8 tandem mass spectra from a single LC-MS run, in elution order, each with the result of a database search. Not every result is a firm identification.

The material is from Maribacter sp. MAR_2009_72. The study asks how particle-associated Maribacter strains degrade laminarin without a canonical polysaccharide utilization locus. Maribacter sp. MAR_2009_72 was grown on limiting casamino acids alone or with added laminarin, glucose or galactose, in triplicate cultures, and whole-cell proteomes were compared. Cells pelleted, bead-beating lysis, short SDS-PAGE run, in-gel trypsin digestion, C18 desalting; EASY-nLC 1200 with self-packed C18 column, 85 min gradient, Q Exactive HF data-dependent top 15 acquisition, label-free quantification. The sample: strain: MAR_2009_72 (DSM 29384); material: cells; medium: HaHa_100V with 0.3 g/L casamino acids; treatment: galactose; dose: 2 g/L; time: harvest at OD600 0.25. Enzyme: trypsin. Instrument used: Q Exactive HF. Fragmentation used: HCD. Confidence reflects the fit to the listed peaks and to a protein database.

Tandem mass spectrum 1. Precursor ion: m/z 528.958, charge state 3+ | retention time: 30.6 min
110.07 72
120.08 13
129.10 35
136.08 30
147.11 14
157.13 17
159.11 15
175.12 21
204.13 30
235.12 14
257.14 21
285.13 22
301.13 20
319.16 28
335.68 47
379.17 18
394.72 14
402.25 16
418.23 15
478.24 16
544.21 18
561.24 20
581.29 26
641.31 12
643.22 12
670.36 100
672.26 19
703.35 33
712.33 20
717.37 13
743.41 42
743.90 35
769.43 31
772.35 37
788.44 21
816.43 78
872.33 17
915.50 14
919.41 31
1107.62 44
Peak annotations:
m/z 175.12: y_1 +R
m/z 402.25: y_3 +IN
m/z 670.36: y_6 +GT(-18.01)Q
m/z 335.68: y_6++
m/z 769.43: y_7 +V
m/z 1107.62: y_11
m/z 478.24: b_5
m/z 703.35: b_8 +PAG
m/z 816.43: b_9 +L
m/z 915.50: b_10 +V
m/z 257.14: y_4-NH3++
m/z 159.11: a_2
m/z 788.44: a_9
m/z 235.12: int(PH)
m/z 379.17: int(SGPH)
m/z 110.07: immonium H
Match: VSGPHPAGLVGT(-18.01)QINR, probability 40%

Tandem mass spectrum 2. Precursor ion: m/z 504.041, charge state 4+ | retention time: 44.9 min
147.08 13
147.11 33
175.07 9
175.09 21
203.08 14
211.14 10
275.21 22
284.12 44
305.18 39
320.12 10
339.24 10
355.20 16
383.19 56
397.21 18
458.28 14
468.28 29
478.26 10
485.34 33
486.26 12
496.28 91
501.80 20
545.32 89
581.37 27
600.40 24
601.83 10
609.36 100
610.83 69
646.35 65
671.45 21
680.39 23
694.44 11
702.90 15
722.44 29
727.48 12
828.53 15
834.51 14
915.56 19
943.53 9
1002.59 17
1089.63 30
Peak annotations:
m/z 147.11: y_1 +K
m/z 485.34: y_4 +PVK(+14.02)
m/z 727.48: y_6 +NK
m/z 828.53: y_7 +T
m/z 915.56: y_8 +S
m/z 458.28: y_8++
m/z 1002.59: y_9 +S
m/z 501.80: y_9++
m/z 1089.63: y_10 +S
m/z 545.32: y_10++
m/z 610.83: y_11++ +M
m/z 646.35: y_12++ +A
m/z 702.90: y_13++ +L
m/z 211.14: b_2 +IP
m/z 397.21: b_4 +GE
m/z 496.28: b_5 +V
m/z 609.36: b_6 +L
m/z 722.44: b_7 +L
m/z 601.83: y_11-H2O++
m/z 468.28: a_5
m/z 581.37: a_6
m/z 694.44: a_7
m/z 147.08: int(SS-CO)
m/z 175.07: int(SS)
m/z 175.09: int(AM-CO)
m/z 203.08: int(AM)
m/z 284.12: int(PGE)
m/z 339.24: int(PVK(+14.02))
m/z 383.19: int(PGEV)
Match: IPGEVLLAMSSSTNKPVK(+14.02)K, probability 45%; IPGEVLLAMSSSTNK(+14.02)PVKK, probability 15%
Too few site-determining ions to place the modification firmly.

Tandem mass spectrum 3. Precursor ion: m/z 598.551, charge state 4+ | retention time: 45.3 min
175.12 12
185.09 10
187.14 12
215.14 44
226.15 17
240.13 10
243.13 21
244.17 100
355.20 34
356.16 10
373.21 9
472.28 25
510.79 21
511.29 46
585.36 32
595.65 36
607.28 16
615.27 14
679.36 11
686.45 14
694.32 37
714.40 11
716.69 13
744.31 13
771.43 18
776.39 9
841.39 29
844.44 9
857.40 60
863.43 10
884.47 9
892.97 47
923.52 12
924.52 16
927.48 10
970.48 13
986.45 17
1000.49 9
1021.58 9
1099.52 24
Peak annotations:
m/z 244.17: y_2 +PK
m/z 373.21: y_3 +E
m/z 472.28: y_4 +V
m/z 585.36: y_5 +L
m/z 714.40: y_6 +E
m/z 771.43: y_7 +G
m/z 1000.49: y_9 +NN(+0.98)
m/z 716.69: y_18+++
m/z 243.13: b_2 +LE
m/z 857.40: b_7
m/z 970.48: b_8 +I
m/z 1099.52: b_9 +E
m/z 226.15: y_2-H2O
m/z 355.20: y_3-H2O
m/z 215.14: a_2
Match: LEVRDEDIEKYNN(+0.98)GELVEPK selected as M+1, probability 70%; LEVRDEDIEKYN(+0.98)NGELVEPK selected as M+1, probability 20%

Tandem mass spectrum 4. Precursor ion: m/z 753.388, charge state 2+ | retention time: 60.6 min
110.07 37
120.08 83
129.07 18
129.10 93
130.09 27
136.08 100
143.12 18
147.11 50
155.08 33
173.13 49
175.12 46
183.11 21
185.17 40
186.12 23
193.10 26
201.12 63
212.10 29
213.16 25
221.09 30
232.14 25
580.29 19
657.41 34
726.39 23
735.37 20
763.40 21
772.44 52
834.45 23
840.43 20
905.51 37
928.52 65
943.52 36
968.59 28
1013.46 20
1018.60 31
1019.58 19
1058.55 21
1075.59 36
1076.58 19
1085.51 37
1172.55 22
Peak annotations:
m/z 175.12: y_1 +R
m/z 232.14: y_2 +G
m/z 657.41: y_6
m/z 772.44: y_7 +D
m/z 928.52: y_9 +GV
m/z 1075.59: y_10 +F
m/z 201.12: b_2 +IS
m/z 183.11: b_2-H2O
m/z 173.13: a_2
m/z 120.08: immonium F
Match: ISNDFGVDAQIIGR selected as M+1, probability 70%; ISN(+0.98)DFGVDAQIIGR, probability 25%
The extra dalton could be deamidation or an isotope peak.

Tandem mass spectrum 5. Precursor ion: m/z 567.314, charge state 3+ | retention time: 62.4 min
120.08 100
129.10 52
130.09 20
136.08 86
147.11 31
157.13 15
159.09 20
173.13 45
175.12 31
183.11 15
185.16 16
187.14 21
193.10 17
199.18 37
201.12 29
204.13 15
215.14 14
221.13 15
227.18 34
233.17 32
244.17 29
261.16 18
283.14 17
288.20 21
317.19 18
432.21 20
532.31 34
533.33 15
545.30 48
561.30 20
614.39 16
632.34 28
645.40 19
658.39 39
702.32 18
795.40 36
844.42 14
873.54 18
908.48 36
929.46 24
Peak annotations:
m/z 175.12: y_1 +R
m/z 317.19: y_3 +AA
m/z 432.21: y_4 +D
m/z 545.30: y_5 +L
m/z 658.39: y_6 +L
m/z 702.32: b_6
m/z 929.46: b_8 +LN
Match: KVSEE(+14.02)DLNILLDAAR, probability 40%; KVSE(+14.02)EDLNILLDAAR, probability 40%; KVSEED(+14.02)LNILLDAAR, probability 10%
Too few site-determining ions to place the modification firmly.

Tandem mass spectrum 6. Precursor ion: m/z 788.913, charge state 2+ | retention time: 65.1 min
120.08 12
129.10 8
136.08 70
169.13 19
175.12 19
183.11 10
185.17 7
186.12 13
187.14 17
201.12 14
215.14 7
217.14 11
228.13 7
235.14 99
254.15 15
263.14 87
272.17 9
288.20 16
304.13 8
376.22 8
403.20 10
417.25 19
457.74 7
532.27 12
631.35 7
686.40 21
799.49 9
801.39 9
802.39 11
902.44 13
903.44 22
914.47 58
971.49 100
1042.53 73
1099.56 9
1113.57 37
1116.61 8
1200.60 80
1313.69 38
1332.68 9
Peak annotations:
m/z 175.12: y_1 +R
m/z 288.20: y_2 +L
m/z 417.25: y_3 +E
m/z 532.27: y_4 +D
m/z 631.35: y_5 +V
m/z 914.47: y_7 +PW
m/z 457.74: y_7++
m/z 971.49: y_8 +G
m/z 1042.53: y_9 +A
m/z 1113.57: y_10 +A
m/z 1200.60: y_11 +S
m/z 1313.69: y_12 +I
m/z 263.14: b_2 +YV
m/z 376.22: b_3 +I
m/z 235.14: a_2
m/z 183.11: int(IS-H2O)
m/z 201.12: int(IS)
m/z 136.08: immonium Y
Match: YVISAAGPWVDELR selected as M+1, probability 99%
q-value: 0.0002

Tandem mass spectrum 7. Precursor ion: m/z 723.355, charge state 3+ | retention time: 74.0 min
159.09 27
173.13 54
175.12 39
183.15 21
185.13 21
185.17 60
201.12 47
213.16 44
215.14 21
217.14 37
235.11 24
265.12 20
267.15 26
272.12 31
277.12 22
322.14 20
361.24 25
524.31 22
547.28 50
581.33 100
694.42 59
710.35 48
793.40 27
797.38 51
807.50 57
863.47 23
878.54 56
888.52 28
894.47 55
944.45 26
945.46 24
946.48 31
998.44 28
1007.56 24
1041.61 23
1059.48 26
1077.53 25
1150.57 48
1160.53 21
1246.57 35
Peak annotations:
m/z 361.24: y_3 +TLK
m/z 524.31: y_4 +Y
m/z 581.33: y_5 +G
m/z 694.42: y_6 +L
m/z 807.50: y_7 +L
m/z 878.54: y_8 +A
m/z 272.12: b_3 +AAE
m/z 322.14: int(GYT)
Match: AAEFMSSNTDAYALLGYTLK selected as M+2, probability 90%
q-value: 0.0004
Likely interfering peptide: LTGLHETAAITDFSYGISDR (3+), giving y_1 175.12, b_2 215.14, y_5 547.28, y_6 710.35, y_7 797.38, b_9 894.47, y_8 944.45, b_10 1007.56, y_9 1059.48, y_10 1160.53

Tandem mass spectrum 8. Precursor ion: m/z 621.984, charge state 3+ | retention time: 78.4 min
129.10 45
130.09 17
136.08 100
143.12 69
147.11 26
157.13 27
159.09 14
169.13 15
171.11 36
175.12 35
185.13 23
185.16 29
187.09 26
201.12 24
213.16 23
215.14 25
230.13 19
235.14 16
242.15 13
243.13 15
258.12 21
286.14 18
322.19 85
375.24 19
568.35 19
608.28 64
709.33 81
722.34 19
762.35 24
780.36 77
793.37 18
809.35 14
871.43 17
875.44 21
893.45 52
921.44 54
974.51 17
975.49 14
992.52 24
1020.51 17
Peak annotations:
m/z 175.12: y_1 +R
m/z 322.19: y_2 +F
m/z 608.28: y_5 +GND
m/z 709.33: y_6 +T
m/z 780.36: y_7 +A
m/z 893.45: y_8 +L
m/z 992.52: y_9 +V
m/z 171.11: b_2 +GI
m/z 871.43: b_9
m/z 762.35: y_7-H2O
m/z 875.44: y_8-H2O
m/z 974.51: y_9-H2O
m/z 975.49: y_9-NH3
m/z 143.12: a_2
m/z 157.13: int(LA-CO)
m/z 185.13: int(LA)
m/z 185.16: int(VL-CO)
m/z 213.16: int(VL)
m/z 286.14: int(GID)
Match: GIMNGIDAVVLATGNDFR selected as M+1, probability 80%; GIMN(+0.98)GIDAVVLATGNDFR, probability 10%
The extra dalton could be deamidation or an isotope peak.